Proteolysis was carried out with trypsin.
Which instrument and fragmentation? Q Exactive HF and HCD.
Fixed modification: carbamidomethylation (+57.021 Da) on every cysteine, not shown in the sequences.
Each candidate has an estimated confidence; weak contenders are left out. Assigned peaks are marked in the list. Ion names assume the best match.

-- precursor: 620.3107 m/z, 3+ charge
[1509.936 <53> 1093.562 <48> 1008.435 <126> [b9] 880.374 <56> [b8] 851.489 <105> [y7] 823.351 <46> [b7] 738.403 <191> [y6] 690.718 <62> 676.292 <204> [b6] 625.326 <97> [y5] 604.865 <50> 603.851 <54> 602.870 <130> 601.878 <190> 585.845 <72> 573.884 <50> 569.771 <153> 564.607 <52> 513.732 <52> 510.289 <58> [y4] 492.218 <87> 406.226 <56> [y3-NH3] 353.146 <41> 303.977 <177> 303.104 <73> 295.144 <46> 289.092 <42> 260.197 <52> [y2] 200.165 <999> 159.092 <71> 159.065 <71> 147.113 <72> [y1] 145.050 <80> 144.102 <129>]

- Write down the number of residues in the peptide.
  It has 16 residues.

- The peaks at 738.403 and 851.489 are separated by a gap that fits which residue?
  With a residue mass of 113.084, leucine or isoleucine (L/I) matches the gap of 113.086.

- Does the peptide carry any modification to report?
  None to report.

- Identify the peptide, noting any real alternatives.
  SRTDSEFGQLIDSYIK
Reliability: 99%